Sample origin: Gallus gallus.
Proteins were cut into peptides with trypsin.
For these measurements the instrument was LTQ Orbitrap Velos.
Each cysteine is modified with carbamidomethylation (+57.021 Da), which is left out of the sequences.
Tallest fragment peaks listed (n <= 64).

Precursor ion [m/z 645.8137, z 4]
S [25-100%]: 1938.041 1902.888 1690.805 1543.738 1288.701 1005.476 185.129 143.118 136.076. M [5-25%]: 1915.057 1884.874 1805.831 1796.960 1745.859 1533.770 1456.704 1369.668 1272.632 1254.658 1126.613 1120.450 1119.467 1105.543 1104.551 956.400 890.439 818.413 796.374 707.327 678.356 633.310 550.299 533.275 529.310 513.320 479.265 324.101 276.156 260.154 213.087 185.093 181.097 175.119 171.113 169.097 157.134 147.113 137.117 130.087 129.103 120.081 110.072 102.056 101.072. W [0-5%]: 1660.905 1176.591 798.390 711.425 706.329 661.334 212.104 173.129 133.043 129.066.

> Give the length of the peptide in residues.
24 residues in total.

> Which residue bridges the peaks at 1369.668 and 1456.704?
The gap equals 87.036 and corresponds to serine (S), which has a residue mass of 87.032.

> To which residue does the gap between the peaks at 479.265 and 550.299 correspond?
The observed gap, 71.034, agrees with the residue mass of alanine (A), 71.037.

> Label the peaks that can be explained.
Imm-Q 101.072
Imm-E 102.056
Imm-F 120.081
y_1 175.119
b_2 212.104
b_5 479.265
y_5 513.320
b_6-NH3 533.275
b_6 550.299
b_7-NH3 661.334
b_7 678.356
y_7 711.425
b_9 890.439
y_11 1254.658
y_12 1369.668
y_13 1456.704
y_14 1543.738
y_15 1690.805
y_16 1805.831
y_17-H2O 1884.874
y_17 1902.888

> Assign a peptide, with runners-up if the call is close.
* NPPAVAQPDFSSDEEREPTPIGAR, 0.99

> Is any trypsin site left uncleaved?
1 altogether: after R16.

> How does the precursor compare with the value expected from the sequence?
The m/z calculates to 645.8136, so the error is +0.2 ppm.

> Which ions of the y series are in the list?
y1, y5, y7, y11, y12, y13, y14, y15, y16 and y17.

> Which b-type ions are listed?
b2, b5, b6, b7 and b9.